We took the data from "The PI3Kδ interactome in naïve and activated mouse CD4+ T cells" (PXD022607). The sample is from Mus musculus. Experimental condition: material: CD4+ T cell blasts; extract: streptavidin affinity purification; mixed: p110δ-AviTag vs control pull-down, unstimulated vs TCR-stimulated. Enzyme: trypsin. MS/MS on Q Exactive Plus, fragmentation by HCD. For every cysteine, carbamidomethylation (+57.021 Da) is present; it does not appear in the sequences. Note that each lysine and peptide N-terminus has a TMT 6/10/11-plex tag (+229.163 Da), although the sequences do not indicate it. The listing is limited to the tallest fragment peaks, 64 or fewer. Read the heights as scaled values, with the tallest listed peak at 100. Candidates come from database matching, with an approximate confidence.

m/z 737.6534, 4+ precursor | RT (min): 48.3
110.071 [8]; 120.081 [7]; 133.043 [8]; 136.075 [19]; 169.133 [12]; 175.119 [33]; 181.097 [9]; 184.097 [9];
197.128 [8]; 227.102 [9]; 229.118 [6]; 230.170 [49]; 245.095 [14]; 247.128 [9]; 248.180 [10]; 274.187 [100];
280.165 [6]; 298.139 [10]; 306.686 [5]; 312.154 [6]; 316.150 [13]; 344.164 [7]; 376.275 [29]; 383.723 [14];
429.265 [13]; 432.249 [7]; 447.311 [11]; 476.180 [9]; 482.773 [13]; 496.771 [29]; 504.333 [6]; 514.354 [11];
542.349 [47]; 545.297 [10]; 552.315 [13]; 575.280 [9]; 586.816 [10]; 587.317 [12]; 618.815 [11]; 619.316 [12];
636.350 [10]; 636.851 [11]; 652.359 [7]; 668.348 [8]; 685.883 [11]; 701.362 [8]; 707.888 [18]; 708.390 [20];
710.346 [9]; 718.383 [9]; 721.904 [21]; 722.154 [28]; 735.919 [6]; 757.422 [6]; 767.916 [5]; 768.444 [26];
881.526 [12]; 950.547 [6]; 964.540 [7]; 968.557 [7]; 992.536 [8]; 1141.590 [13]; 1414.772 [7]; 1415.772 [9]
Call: RPEGPPEPM[Oxidation]VVVPVDVEKEDVR (99%)
Modified residues: oxidation on M9
Theoretical neutral mass: 2946.5890 Da
Matched intensity: 43%
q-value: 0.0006
Taxon: Mus musculus
Residues the ladder does not order: R1-E3, G4-P5, P13-D15, V16-D20
What each peak is:
y1 175.119
intact tag 230.170
y2 274.187
b3++ 306.686
PVD internal 312.154
PM[Oxidation]V internal 344.164
b5++ 383.723
b6++ 432.249
b7++ 496.771
b8++ 545.297
y7++ 552.315
b9++ 618.815
b9++ M+1 619.316
b4-NH3 652.359
b10++ 668.348
y10++ 707.888
y10++ M+1 708.390
y11++ 757.422
a7 964.540
b7 992.536
y10 1414.772
y10 M+1 1415.772